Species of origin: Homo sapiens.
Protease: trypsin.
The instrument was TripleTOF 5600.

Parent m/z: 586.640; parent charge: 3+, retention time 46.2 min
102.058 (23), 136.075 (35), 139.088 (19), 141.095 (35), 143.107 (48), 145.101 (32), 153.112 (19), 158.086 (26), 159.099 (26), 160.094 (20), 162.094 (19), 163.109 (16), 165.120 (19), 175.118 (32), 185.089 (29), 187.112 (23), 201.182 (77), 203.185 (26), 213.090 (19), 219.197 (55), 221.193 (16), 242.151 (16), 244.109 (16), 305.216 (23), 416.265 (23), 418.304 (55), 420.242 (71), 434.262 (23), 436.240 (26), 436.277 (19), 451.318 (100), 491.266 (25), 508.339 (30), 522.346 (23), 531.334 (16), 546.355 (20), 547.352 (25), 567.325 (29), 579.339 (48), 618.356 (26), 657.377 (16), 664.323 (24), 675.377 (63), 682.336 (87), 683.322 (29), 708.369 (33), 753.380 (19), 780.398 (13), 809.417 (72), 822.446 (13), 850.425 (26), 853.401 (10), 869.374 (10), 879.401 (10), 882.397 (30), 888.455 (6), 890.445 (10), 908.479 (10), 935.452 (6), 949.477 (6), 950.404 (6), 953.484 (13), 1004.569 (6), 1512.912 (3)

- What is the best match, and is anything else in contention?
  1) (itraq8)-DFDPAVTEYIQR (99%)

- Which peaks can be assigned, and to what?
  y1 175.118
y3 416.265
y5 708.369
y6 809.417
y7 908.479
b1 420.242
b3 682.336
b5 850.425
b6 949.477
b3-H2O 664.323
Imm-Y 136.075
whole tag 305.216

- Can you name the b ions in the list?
  b1, b3, b5 and b6.